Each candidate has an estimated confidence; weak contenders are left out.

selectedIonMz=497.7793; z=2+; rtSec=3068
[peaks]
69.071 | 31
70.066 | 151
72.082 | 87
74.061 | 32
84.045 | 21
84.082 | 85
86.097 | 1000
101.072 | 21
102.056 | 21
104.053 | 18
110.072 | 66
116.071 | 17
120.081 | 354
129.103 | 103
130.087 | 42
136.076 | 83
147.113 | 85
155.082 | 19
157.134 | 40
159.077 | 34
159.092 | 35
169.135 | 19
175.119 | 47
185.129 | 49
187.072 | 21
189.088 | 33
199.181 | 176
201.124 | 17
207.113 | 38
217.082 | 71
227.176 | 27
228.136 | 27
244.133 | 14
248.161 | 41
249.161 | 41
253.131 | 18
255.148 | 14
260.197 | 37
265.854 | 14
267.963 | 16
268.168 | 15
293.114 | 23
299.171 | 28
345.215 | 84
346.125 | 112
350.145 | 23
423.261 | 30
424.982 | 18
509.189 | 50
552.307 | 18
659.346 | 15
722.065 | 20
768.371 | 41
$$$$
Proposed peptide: IISEEYIK 99%
Mods: none
Precursor mass error: +5.8 ppm
Explained intensity: 59%
Cleavages seen: 5 of 7
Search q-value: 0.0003
Measured neutral mass: 993.544 Da
Order not shown by the fragments: S3-E4
Peaks accounted for: 147.113 y1 | 260.197 y2 | 423.261 y3 | 552.307 y4 | 768.371 y6 | 227.176 b2 | 129.103 y1-H2O | 130.087 y1-NH3 | 199.181 a2 | 189.088 internal-SE-CO | 201.124 internal-IS | 217.082 internal-SE | 293.114 internal-EY | 346.125 internal-SEE | 509.189 internal-SEEY | 84.045 Imm-E-H2O | 84.082 Imm-K-NH3 | 86.097 Imm-L/I | 102.056 Imm-E | 136.076 Imm-Y

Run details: The sample comes from Homo sapiens. Conditions of this sample: treatment: bait: dsDNA with 8-oxo-riboG. Enzymatic digestion was performed using trypsin. For these measurements the instrument was Q Exactive and fragmentation was done by HCD.